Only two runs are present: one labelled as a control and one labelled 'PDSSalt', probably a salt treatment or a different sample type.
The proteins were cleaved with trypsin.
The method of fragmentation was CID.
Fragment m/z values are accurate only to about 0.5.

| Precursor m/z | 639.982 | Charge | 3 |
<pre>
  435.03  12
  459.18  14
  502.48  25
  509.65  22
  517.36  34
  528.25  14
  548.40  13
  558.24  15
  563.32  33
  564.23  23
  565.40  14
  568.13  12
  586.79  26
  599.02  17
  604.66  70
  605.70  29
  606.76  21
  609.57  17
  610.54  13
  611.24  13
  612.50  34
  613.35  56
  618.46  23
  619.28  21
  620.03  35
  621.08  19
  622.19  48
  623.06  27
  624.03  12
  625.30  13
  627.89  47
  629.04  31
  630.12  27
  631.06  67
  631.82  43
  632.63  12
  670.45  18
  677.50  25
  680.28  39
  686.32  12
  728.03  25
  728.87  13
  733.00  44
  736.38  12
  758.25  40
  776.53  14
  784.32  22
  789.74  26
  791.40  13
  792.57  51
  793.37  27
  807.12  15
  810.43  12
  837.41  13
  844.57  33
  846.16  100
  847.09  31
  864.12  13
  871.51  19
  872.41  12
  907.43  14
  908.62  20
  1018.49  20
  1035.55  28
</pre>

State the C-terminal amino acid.
That is arginine (R).

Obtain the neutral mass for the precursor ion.
(m/z − 1.00728) × 3 = 1916.924 Da.

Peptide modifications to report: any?
The answer is no.

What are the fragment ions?
435.03: y3
680.28: y5
618.46: y10(2+)
810.43: y13(2+)
846.16: y14(2+)
563.32: b10(2+)
620.03: b11(2+)
807.12: b14(2+)

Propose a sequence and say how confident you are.
LNAMRPEIEAINMEMR
Match confidence: 0.99
Other candidates: nothing close

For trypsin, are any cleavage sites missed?
None were missed.